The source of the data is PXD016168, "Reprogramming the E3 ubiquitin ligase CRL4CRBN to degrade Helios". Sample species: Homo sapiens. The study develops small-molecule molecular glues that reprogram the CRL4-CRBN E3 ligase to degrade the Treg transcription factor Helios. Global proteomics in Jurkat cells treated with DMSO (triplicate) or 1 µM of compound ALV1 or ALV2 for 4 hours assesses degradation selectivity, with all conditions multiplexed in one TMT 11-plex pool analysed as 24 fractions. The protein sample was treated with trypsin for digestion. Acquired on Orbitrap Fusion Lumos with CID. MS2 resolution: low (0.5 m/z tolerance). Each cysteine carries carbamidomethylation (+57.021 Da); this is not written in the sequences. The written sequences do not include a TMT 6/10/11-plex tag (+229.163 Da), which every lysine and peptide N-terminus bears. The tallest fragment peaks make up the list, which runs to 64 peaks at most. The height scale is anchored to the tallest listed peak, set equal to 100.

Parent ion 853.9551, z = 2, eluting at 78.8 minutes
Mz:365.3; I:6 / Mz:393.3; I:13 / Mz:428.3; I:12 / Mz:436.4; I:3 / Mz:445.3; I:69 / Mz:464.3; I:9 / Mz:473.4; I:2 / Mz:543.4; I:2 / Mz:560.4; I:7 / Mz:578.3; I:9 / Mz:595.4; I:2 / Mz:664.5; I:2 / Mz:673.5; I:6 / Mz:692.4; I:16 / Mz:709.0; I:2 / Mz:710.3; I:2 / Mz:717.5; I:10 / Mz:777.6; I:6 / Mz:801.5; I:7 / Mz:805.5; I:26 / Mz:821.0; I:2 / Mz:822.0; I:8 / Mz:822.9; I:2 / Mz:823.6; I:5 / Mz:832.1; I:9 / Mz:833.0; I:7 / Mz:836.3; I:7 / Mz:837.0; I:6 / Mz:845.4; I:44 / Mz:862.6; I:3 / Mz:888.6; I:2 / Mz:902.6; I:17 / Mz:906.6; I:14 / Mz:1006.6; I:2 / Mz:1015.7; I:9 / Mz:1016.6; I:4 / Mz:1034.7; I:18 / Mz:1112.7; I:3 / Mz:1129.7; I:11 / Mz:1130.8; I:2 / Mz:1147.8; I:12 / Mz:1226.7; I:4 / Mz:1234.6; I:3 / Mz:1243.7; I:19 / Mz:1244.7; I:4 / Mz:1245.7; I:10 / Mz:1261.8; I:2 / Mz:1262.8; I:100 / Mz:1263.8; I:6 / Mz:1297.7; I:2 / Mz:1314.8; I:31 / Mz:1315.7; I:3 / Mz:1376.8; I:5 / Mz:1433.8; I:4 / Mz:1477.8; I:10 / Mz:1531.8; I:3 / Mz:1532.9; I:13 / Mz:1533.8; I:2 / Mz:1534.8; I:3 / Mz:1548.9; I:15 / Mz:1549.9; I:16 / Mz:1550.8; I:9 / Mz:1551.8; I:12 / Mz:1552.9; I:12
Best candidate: YANNLTQLDNGVR (firm, 99%)
Calculated monoisotopic mass: 1705.8950 Da
Share of listed intensity explained: 76%
Bonds covered: 12 of 12
Protein match: Ubiquitin carboxyl-terminal hydrolase 13 (USP13, Q92995)
Position in protein: 191-203
Neutral mass: 1705.896 Da
Order not fixed by the main ion series: none
Peak identities: b9 1262.8, y4 445.3, parent-H2O^2 845.4, y12 1314.8, b5 805.5, y11 1243.7, b7 1034.7, y8 902.6, b4 692.4, b6 906.6, b1 393.3, b12 1532.9, b8 1147.8, y4-NH3 428.3, y10 1129.7, b9-NH3 1245.7, b2 464.3, b3 578.3, y9 1015.7, y7 801.5, y6 673.5, b9 M+1 1263.8, a5 777.6, a1 365.3, b10 1376.8, b11 1433.8, y11-NH3 1226.7, a2 436.4, y10-NH3 1112.7, y12 M+1 1315.7, y12-NH3 1297.7, a7 1006.6, b12 M+1 1533.8, a4 664.5, y5-NH3 543.4, b6-H2O 888.6